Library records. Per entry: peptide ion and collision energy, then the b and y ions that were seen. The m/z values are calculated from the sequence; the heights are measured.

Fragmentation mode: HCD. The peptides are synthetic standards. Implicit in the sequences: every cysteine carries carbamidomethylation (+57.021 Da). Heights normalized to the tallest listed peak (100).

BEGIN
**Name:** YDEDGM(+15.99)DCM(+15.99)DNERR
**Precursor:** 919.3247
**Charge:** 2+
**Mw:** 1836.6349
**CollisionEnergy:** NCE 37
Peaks
Mz: 175.119, i: 90, label: y1
Mz: 279.098, i: 57, label: b2
Mz: 331.220, i: 59, label: y2
Mz: 408.140, i: 11, label: b3
Mz: 498.703, i: 54, label: y7++
Mz: 523.167, i: 21, label: b4
Mz: 574.306, i: 100, label: y4
Mz: 580.189, i: 7, label: b5
Mz: 658.245, i: 12, label: y10++
END

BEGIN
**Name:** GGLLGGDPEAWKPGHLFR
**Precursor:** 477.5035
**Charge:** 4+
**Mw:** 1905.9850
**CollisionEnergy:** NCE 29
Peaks
Mz: 115.050, i: 4, label: b2
Mz: 175.119, i: 18, label: y1
Mz: 228.134, i: 28, label: b3
Mz: 286.669, i: 4, label: y4++
Mz: 315.180, i: 5, label: y5++
Mz: 322.187, i: 5, label: y2
Mz: 363.706, i: 7, label: y6++
Mz: 427.753, i: 8, label: y7++
Mz: 446.575, i: 82, label: y11+++
Mz: 455.261, i: 4, label: b6
Mz: 484.918, i: 8, label: y12+++
Mz: 520.793, i: 5, label: y8++
Mz: 556.312, i: 20, label: y9++
Mz: 620.833, i: 9, label: y10++
Mz: 667.341, i: 100, label: b8
Mz: 668.338, i: 26, label: b14++
Mz: 669.359, i: 42, label: y11++
Mz: 726.405, i: 32, label: y6
Mz: 783.894, i: 15, label: y14++
END

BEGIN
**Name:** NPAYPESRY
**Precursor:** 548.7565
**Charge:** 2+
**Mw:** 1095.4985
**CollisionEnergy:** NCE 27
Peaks
Mz: 182.081, i: 6, label: y1
Mz: 212.103, i: 33, label: b2
Mz: 283.140, i: 22, label: b3
Mz: 326.158, i: 8, label: y5++
Mz: 407.690, i: 5, label: y6++
Mz: 425.214, i: 10, label: y3
Mz: 446.203, i: 8, label: b4
Mz: 491.735, i: 17, label: y8++
Mz: 554.257, i: 5, label: y4
Mz: 651.310, i: 100, label: y5
Mz: 814.373, i: 48, label: y6
Mz: 885.410, i: 16, label: y7
END

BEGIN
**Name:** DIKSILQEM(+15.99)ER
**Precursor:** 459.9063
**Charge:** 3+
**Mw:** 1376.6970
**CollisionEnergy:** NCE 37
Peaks
Mz: 175.119, i: 100, label: y1
Mz: 229.118, i: 20, label: b2
Mz: 304.162, i: 41, label: y2
Mz: 357.213, i: 38, label: b3
Mz: 444.245, i: 79, label: b4
Mz: 451.197, i: 51, label: y3
Mz: 557.329, i: 67, label: b5
Mz: 575.300, i: 2, label: y9++
Mz: 580.240, i: 99, label: y4
Mz: 670.413, i: 17, label: b6
Mz: 708.298, i: 56, label: y5
Mz: 821.382, i: 10, label: y6
Mz: 1021.498, i: 6, label: y8
END

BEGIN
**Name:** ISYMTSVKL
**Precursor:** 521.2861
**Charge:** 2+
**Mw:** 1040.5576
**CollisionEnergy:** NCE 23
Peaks
Mz: 132.102, i: 6, label: y1
Mz: 201.123, i: 62, label: b2
Mz: 260.197, i: 19, label: y2
Mz: 359.265, i: 3, label: y3
Mz: 364.187, i: 9, label: b3
Mz: 421.228, i: 15, label: y7++
Mz: 446.297, i: 9, label: y4
Mz: 455.739, i: 3, label: b8++
Mz: 464.744, i: 4, label: y8++
Mz: 495.227, i: 4, label: b4
Mz: 547.345, i: 34, label: y5
Mz: 596.275, i: 2, label: b5
Mz: 678.385, i: 53, label: y6
Mz: 683.307, i: 1, label: b6
Mz: 782.375, i: 5, label: b7
Mz: 841.449, i: 96, label: y7
Mz: 910.470, i: 12, label: b8
Mz: 928.481, i: 100, label: y8
END

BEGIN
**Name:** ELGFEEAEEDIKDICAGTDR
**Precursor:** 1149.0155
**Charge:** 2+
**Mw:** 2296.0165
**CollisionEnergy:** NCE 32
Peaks
Mz: 175.119, i: 45, label: y1
Mz: 243.134, i: 10, label: b2
Mz: 290.146, i: 8, label: y2
Mz: 300.155, i: 27, label: b3
Mz: 391.194, i: 12, label: y3
Mz: 447.224, i: 14, label: b4
Mz: 448.215, i: 29, label: y4
Mz: 519.252, i: 36, label: y5
Mz: 576.266, i: 15, label: b5
Mz: 679.283, i: 81, label: y6
Mz: 705.309, i: 14, label: b6
Mz: 761.346, i: 11, label: y13++
Mz: 776.346, i: 18, label: b7
Mz: 792.367, i: 90, label: y7
Mz: 796.865, i: 27, label: y14++
Mz: 861.386, i: 19, label: y15++
Mz: 905.389, i: 9, label: b8
Mz: 907.394, i: 100, label: y8
Mz: 925.907, i: 24, label: y16++
Mz: 1027.952, i: 39, label: y18++
Mz: 1035.489, i: 90, label: y9
Mz: 1084.494, i: 12, label: y19++
Mz: 1148.573, i: 73, label: y10
Mz: 1263.600, i: 60, label: y11
Mz: 1392.642, i: 51, label: y12
Mz: 1505.664, i: 19, label: b13
Mz: 1521.685, i: 54, label: y13
Mz: 1592.722, i: 46, label: y14
Mz: 1618.748, i: 6, label: b14
Mz: 1721.765, i: 17, label: y15
Mz: 1850.807, i: 13, label: y16
END

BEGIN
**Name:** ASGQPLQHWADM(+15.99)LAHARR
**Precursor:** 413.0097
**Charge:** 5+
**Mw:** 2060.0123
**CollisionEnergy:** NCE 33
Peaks
Mz: 159.076, i: 44, label: b2
Mz: 175.119, i: 100, label: y1
Mz: 270.162, i: 20, label: y4++
Mz: 305.680, i: 35, label: y5++
Mz: 344.156, i: 16, label: b4
Mz: 362.222, i: 40, label: y6++
Mz: 402.257, i: 7, label: y3
Mz: 435.740, i: 23, label: y7++
Mz: 441.209, i: 12, label: b5
Mz: 460.563, i: 15, label: y11+++
Mz: 493.253, i: 14, label: y8++
Mz: 528.772, i: 25, label: y9++
Mz: 539.316, i: 7, label: y4
Mz: 540.944, i: 5, label: y13+++
Mz: 573.295, i: 24, label: y14+++
Mz: 621.812, i: 53, label: y10++
Mz: 690.341, i: 24, label: y11++
Mz: 754.370, i: 13, label: y12++
Mz: 810.912, i: 5, label: y13++
END

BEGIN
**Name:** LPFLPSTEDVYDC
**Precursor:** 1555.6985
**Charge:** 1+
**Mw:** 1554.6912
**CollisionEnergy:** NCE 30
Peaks
Mz: 179.048, i: 4, label: y1
Mz: 211.144, i: 21, label: b2
Mz: 294.075, i: 9, label: y2
Mz: 358.213, i: 100, label: b3
Mz: 457.139, i: 12, label: y3
Mz: 471.297, i: 48, label: b4
Mz: 885.472, i: 9, label: b8
Mz: 901.324, i: 5, label: y7
Mz: 1000.499, i: 42, label: b9
Mz: 1085.409, i: 95, label: y9
Mz: 1099.567, i: 24, label: b10
Mz: 1198.493, i: 13, label: y10
Mz: 1262.630, i: 8, label: b11
Mz: 1377.657, i: 9, label: b12
Mz: 1442.614, i: 9, label: y12
END

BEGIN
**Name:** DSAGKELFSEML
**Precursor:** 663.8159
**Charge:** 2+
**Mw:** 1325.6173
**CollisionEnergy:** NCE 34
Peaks
Mz: 132.102, i: 100, label: y1
Mz: 203.066, i: 35, label: b2
Mz: 263.142, i: 92, label: y2
Mz: 331.125, i: 8, label: b4
Mz: 459.220, i: 29, label: b5
Mz: 588.262, i: 35, label: b6
Mz: 701.346, i: 41, label: b7
Mz: 848.415, i: 32, label: b8
Mz: 935.447, i: 15, label: b9
Mz: 1064.490, i: 52, label: b10
END

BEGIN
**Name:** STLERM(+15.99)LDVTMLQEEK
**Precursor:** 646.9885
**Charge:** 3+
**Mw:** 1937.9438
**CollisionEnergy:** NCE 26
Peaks
Mz: 147.113, i: 29, label: y1
Mz: 189.087, i: 24, label: b2
Mz: 276.155, i: 8, label: y2
Mz: 367.679, i: 5, label: b6++
Mz: 389.194, i: 6, label: y6++
Mz: 405.198, i: 7, label: y3
Mz: 439.718, i: 8, label: y7++
Mz: 481.734, i: 35, label: b8++
Mz: 531.268, i: 7, label: b9++
Mz: 533.257, i: 20, label: y4
Mz: 581.792, i: 29, label: b10++
Mz: 734.350, i: 5, label: b6
Mz: 754.876, i: 6, label: y12++
Mz: 777.381, i: 59, label: y6
Mz: 819.397, i: 22, label: y13++
Mz: 847.434, i: 7, label: b7
Mz: 875.939, i: 60, label: y14++
Mz: 878.429, i: 100, label: y7
Mz: 962.461, i: 56, label: b8
Mz: 977.497, i: 29, label: y8
Mz: 1061.530, i: 18, label: b9
Mz: 1092.524, i: 17, label: y9
Mz: 1162.577, i: 15, label: b10
END

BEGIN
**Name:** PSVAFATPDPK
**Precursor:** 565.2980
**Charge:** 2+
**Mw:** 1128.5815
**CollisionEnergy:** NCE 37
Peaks
Mz: 147.113, i: 26, label: y1
Mz: 185.092, i: 36, label: b2
Mz: 244.166, i: 100, label: y2
Mz: 284.160, i: 20, label: b3
Mz: 355.198, i: 17, label: b4
Mz: 359.193, i: 3, label: y3
Mz: 456.245, i: 29, label: y4
Mz: 502.266, i: 2, label: b5
Mz: 557.293, i: 8, label: y5
Mz: 628.330, i: 7, label: y6
Mz: 775.398, i: 12, label: y7
Mz: 846.436, i: 14, label: y8
Mz: 945.504, i: 5, label: y9
Mz: 1032.536, i: 11, label: y10
END

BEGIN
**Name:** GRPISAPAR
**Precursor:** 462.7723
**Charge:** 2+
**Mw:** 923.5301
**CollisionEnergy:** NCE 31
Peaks
Mz: 175.119, i: 24, label: y1
Mz: 214.130, i: 36, label: b2
Mz: 340.198, i: 2, label: b7++
Mz: 343.209, i: 5, label: y3
Mz: 356.211, i: 18, label: y7++
Mz: 414.246, i: 4, label: y4
Mz: 434.262, i: 3, label: y8++
Mz: 501.278, i: 19, label: y5
Mz: 511.299, i: 1, label: b5
Mz: 582.336, i: 19, label: b6
Mz: 614.362, i: 5, label: y6
Mz: 711.415, i: 100, label: y7
Mz: 750.426, i: 19, label: b8
END